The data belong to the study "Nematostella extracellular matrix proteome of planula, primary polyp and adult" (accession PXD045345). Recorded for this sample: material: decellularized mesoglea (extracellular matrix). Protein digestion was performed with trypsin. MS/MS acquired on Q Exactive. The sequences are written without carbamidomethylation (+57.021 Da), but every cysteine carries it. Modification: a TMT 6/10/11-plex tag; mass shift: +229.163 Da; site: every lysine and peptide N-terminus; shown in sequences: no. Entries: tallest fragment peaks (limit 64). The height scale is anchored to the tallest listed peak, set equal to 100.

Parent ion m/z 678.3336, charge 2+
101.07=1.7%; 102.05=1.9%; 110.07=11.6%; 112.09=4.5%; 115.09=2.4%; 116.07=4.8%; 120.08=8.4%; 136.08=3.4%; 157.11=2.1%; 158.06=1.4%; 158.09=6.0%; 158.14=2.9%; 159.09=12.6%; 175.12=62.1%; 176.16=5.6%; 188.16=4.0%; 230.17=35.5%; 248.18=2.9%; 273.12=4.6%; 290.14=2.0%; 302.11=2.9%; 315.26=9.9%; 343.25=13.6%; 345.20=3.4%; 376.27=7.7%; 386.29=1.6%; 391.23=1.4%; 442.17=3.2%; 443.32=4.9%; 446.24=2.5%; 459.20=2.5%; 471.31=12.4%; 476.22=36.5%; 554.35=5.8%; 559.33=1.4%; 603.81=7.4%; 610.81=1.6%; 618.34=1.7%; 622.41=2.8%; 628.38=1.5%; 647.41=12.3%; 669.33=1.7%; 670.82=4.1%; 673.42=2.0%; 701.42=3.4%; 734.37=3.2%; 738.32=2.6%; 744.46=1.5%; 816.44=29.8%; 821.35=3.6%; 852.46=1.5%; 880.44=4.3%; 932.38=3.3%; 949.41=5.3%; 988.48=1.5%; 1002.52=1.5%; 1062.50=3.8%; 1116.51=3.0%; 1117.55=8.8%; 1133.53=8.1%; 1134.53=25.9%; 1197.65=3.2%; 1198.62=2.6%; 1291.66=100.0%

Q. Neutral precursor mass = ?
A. Computed: 1354.653 Da. Method: (m/z − 1.00728) × 2.

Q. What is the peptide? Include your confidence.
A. LQM(+15.99)FDWDR
Posterior probability: 0.99

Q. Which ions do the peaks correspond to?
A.
* 101.07 = imm(Q)
* 112.09 = imm(R-NH3)
* 120.08 = imm(F)
* 157.11 = y1-H2O
* 158.09 = y1-NH3
* 159.09 = imm(W)
* 175.12 = y1
* 230.17 = intact tag
* 273.12 = y2-NH3
* 290.14 = y2
* 315.26 = a1
* 343.25 = b1
* 443.32 = a2
* 459.20 = y3-NH3
* 471.31 = b2
* 476.22 = y3
* 554.35 = b3-CH4SO
* 618.34 = b3
* 669.33 = parent-H2O²⁺
* 701.42 = b4-CH4SO
* 738.32 = y5
* 816.44 = b5-CH4SO
* 821.35 = y6-CH4SO
* 880.44 = b5
* 949.41 = y7-CH4SO
* 1002.52 = b6-CH4SO
* 1117.55 = b7-CH4SO

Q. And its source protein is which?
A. C2 domain-containing protein (NEMVEDRAFT_v1g50268, A7SHC0), residues 257 to 264.

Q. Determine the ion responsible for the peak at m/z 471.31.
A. The annotation at m/z 471.31 is b2, which stands for the first 2 residues (LQ), charge 1+.